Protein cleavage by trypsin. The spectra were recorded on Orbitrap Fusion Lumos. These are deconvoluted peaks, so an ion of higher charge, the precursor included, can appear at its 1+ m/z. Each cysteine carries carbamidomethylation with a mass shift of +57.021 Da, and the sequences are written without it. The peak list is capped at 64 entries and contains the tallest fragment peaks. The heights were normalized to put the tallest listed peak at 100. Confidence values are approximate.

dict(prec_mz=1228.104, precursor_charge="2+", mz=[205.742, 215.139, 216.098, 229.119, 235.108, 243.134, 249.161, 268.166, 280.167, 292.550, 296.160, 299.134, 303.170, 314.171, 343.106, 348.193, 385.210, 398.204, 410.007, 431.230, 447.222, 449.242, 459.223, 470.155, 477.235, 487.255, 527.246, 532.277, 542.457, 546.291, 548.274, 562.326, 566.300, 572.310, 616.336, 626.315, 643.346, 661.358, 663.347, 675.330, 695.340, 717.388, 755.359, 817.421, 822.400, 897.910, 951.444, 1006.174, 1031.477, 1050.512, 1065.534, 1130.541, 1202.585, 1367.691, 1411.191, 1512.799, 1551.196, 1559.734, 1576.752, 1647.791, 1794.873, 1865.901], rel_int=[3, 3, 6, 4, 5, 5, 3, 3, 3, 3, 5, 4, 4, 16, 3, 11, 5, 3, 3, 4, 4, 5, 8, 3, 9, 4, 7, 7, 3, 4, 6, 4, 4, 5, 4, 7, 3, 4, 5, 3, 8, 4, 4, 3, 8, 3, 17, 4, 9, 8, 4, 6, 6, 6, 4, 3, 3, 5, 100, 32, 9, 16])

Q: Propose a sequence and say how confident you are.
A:
1) ELAYLAFAPSNVEVEFEVEGNK, 99%

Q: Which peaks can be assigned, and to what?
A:
* 447.222 = y(4)
* 546.291 = y(5)
* 675.330 = y(6)
* 822.400 = y(7)
* 951.444 = y(8)
* 1050.512 = y(9)
* 1576.752 = y(14)
* 1647.791 = y(15)
* 1794.873 = y(16)
* 1865.901 = y(17)
* 243.134 = b(2)
* 314.171 = b(3)
* 477.235 = b(4)
* 661.358 = b(6)
* 1559.734 = y(14)-NH3
* 296.160 = b(3)-H2O
* 459.223 = b(4)-H2O
* 572.310 = b(5)-H2O
* 643.346 = b(6)-H2O
* 215.139 = a(2)
* 449.242 = a(4)
* 229.119 = VE internal
* 235.108 = AY internal
* 299.134 = PSN internal
* 348.193 = LAY internal
* 398.204 = PSNV internal
* 527.246 = PSNVE internal
* 626.315 = PSNVEV internal

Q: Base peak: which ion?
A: The peak at m/z 1576.752 is the ion y(14), which here means the last 14 residues (PSNVEVEFEVEGNK), charge 1+.

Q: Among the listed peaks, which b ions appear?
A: b2, b3, b4 and b6.

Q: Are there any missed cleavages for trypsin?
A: No, none.